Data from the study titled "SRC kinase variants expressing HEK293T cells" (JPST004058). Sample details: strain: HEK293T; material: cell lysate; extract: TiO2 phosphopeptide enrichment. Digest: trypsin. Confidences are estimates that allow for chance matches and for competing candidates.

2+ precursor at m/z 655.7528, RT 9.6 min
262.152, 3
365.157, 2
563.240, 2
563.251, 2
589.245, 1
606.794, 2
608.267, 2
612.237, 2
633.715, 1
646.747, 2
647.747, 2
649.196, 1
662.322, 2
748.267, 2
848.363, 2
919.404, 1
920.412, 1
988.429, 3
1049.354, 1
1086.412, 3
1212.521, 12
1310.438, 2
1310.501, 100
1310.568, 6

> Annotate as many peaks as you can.
1310.501 = precursor | 262.152 = y2 | 988.429 = y10-H3PO4 | 1086.412 = y10 | 563.240 = y5 | 612.237 = y11++ | 748.267 = b7 | 848.363 = y8 | 563.251 = y11-H3PO4++ | 365.157 = b4-H3PO4 | 646.747 = precursor-H2O++ | 662.322 = y6 | 920.412 = y9 M+1 | 919.404 = y9 | 649.196 = b6 | 1049.354 = b10

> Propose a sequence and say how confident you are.
SHS[+79.9663]AGEVGEDSR (99%)

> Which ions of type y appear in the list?
y2, y5, y6, y8, y9, y10 and y11.